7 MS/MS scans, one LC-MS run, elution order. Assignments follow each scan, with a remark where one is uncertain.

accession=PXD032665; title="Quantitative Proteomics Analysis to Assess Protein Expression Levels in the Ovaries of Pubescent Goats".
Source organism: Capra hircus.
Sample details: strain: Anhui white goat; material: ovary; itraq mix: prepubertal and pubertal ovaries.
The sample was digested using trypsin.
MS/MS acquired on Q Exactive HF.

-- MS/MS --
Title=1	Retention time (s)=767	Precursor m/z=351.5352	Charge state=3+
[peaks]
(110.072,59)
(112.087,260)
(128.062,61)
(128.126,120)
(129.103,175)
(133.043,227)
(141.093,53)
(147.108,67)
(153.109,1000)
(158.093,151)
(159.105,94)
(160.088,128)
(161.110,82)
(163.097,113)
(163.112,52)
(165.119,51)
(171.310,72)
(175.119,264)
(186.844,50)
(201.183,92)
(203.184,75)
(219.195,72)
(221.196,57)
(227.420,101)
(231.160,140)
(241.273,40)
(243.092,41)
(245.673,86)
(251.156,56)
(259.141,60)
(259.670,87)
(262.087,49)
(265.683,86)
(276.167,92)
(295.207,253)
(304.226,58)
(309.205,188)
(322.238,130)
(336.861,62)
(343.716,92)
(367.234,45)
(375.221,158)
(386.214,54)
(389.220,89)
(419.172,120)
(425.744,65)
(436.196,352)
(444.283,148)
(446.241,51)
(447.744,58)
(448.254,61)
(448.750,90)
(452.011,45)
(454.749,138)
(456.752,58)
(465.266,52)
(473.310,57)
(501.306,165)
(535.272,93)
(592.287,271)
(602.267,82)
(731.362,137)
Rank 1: not identified

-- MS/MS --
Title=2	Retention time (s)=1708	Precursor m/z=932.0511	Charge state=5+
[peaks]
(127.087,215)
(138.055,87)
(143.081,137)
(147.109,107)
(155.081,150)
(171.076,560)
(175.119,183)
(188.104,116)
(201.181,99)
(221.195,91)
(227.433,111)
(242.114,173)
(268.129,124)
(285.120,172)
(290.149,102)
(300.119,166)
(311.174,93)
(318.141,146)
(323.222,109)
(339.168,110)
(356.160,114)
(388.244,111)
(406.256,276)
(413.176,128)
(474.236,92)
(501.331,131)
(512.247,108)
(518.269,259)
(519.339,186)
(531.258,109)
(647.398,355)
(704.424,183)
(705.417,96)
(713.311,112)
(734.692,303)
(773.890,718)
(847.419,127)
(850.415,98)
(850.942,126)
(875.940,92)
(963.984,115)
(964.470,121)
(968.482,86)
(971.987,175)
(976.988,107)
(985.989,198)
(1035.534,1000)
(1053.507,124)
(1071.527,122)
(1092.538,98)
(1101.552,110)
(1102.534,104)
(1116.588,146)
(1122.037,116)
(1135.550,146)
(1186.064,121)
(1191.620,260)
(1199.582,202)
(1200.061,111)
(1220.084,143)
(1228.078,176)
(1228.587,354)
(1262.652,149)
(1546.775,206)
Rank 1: no peptide assigned

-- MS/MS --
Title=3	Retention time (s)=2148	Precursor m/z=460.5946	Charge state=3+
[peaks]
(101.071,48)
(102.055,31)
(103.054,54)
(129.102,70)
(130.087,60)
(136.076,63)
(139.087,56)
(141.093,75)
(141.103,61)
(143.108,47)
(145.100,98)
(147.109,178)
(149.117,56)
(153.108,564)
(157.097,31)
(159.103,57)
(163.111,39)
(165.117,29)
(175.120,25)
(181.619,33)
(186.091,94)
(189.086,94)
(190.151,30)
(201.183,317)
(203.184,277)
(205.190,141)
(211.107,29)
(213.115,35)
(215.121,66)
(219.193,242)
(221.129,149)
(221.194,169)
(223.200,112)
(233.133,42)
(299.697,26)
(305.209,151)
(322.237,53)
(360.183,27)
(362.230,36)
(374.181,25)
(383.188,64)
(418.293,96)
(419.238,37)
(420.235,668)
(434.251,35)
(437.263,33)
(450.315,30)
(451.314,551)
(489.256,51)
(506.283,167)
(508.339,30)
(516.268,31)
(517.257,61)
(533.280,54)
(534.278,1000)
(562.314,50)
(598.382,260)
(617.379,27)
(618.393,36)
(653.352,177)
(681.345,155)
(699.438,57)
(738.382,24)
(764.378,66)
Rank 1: (itraq8)-GGSFEFK(itraq8)
How sure: more likely than not
Assignments: 451.31: y1 +K(itraq8); 598.38: y2 +F; 299.70: y2++; 362.23: b1 +(itraq8)-G; 506.28: b3 +GS; 653.35: b4 +F; 764.38: b5-H2O; 102.06: E immonium; 305.21: intact tag

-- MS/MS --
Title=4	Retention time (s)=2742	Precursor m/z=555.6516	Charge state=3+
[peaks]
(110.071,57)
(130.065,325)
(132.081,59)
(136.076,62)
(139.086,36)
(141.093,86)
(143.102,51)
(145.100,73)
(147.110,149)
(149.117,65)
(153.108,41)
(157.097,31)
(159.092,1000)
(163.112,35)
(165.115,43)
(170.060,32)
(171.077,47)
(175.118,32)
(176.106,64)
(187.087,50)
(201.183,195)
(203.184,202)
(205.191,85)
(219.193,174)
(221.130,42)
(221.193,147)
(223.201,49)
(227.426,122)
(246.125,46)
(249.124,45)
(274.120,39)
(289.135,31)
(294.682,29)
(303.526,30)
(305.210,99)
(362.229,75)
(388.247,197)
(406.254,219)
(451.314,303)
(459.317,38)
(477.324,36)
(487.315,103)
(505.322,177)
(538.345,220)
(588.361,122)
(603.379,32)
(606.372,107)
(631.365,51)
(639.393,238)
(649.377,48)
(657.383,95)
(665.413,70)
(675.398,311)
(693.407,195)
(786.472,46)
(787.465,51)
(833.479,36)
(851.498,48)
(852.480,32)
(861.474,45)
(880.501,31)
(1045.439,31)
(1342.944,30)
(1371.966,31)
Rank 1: (itraq8)-TVTSWFTSK(itraq8)
How sure: almost certain
Calculated mass: 1663.9395 Da | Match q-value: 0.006
Assignments: 451.31: y1 +K(itraq8); 538.35: y2 +S; 639.39: y3 +T; 786.47: y4 +F; 406.25: b1 +(itraq8)-T; 505.32: b2 +V; 606.37: b3 +T; 693.41: b4 +S; 487.32: b2-H2O; 588.36: b3-H2O; 675.40: b4-H2O; 861.47: b5-H2O; 477.32: a2; 159.09: W immonium; 305.21: intact tag

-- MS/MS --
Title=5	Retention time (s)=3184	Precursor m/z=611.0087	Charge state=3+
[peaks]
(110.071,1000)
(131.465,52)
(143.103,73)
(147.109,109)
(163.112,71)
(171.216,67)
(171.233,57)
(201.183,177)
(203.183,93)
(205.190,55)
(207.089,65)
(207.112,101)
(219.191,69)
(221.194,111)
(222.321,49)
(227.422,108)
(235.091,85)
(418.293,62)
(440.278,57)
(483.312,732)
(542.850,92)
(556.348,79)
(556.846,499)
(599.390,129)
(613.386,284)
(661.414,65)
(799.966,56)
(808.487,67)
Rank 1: (itraq8)-LK(itraq8)DFLHSFSE
How sure: about even
Assignments: 235.09: y2 +SE; 418.29: b1 +(itraq8)-L; 483.31: b3++ +K(itraq8)D; 556.85: b4++ +F; 613.39: b5++ +L; 110.07: H immonium

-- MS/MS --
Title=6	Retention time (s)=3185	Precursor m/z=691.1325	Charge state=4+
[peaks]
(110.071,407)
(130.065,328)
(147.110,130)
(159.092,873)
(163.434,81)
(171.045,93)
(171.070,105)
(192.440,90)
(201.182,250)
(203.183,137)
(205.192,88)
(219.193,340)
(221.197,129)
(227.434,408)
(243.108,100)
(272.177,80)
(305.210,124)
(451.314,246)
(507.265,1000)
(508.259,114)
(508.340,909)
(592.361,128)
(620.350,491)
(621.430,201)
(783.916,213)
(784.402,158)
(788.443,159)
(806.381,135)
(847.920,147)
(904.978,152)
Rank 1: (itraq8)-SDLPATPDLTHNQLFWLGK(itraq8)
How sure: highly likely
Calculated mass: 2760.5060 Da | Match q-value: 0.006
Assignments: 451.31: y1 +K(itraq8); 508.34: y2 +G; 621.43: y3 +L; 507.27: b2 +(itraq8)-SD; 620.35: b3 +L; 788.44: b5 +PA; 783.92: b12++; 847.92: b13++ +Q; 592.36: a3; 243.11: int(NQ); 110.07: H immonium; 159.09: W immonium; 305.21: intact tag

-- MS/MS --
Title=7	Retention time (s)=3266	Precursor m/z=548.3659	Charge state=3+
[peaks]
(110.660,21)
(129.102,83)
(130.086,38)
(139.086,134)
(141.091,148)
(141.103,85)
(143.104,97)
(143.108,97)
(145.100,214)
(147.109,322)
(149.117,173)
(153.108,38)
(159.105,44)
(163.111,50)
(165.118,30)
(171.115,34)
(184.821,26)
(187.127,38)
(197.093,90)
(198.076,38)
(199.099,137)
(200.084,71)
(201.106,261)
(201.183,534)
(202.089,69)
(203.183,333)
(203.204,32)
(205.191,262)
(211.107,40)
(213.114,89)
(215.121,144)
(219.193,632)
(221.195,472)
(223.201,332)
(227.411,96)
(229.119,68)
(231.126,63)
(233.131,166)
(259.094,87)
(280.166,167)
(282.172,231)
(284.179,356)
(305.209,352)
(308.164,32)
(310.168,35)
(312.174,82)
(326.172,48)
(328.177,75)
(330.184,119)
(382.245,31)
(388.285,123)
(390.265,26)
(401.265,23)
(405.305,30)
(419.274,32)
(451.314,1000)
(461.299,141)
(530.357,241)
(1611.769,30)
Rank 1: unidentified